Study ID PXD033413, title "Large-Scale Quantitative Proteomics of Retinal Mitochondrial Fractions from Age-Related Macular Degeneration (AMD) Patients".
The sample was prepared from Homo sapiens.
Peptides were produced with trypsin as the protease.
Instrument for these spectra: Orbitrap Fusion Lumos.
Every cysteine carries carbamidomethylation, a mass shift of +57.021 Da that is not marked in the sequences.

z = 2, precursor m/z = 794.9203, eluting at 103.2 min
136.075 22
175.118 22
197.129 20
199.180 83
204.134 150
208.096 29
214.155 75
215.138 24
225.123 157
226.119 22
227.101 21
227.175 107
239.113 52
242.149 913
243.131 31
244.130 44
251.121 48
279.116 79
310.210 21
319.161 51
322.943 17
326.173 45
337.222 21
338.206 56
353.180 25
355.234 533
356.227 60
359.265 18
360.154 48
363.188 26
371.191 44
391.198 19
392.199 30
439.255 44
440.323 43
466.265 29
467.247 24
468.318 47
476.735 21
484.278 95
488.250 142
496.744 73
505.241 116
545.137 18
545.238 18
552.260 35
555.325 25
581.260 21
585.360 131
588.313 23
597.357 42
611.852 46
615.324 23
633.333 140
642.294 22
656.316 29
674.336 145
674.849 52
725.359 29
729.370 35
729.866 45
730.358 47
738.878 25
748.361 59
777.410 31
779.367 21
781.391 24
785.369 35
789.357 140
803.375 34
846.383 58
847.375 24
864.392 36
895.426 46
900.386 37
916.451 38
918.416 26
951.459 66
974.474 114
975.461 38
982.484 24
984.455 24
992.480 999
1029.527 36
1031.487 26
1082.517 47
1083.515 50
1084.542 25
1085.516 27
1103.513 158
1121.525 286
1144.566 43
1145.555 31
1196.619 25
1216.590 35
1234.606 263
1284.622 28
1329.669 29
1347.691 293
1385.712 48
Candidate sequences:
1. LQLLEPFDKWDGK | secure
PTMs: none
Chemical formula: C75H113N17O21
Precursor mass error: -2.3 ppm
Share of listed intensity explained: 73%
Cleavages seen: 10 of 12
Protein match: Aconitate hydratase, mitochondrial (ACO2, Q99798)
Residues: 565-577
Precursor neutral mass: 1587.826 Da
Order taken from the database: L1-Q2, G12-K13
Marked peaks:
204.134,y(2)
319.161,y(3)
505.241,y(4)
633.333,y(5)
748.361,y(6)
895.426,y(7)
992.480,y(8)
496.744,y(8)²⁺
1121.525,y(9)
1234.606,y(10)
1347.691,y(11)
242.149,b(2)
355.234,b(3)
468.318,b(4)
597.357,b(5)
1385.712,b(11)
615.324,y(5)-H2O
730.358,y(6)-H2O
974.474,y(8)-H2O
975.461,y(8)-NH3
1103.513,y(9)-H2O
552.260,y(9)-H2O²⁺
1216.590,y(10)-H2O
1329.669,y(11)-H2O
729.370,y(12)-H2O²⁺
729.866,y(12)-NH3²⁺
225.123,b(2)-NH3
337.222,b(3)-H2O
338.206,b(3)-NH3
214.155,a(2)
440.323,a(4)
199.180,internal LL-CO
227.101,internal EP
227.175,internal LL
244.130,internal DK
360.154,internal PFD
391.198,internal FDK
484.278,internal QLLE
488.250,internal PFDK
545.238,internal DKWD
789.357,internal PFDKWD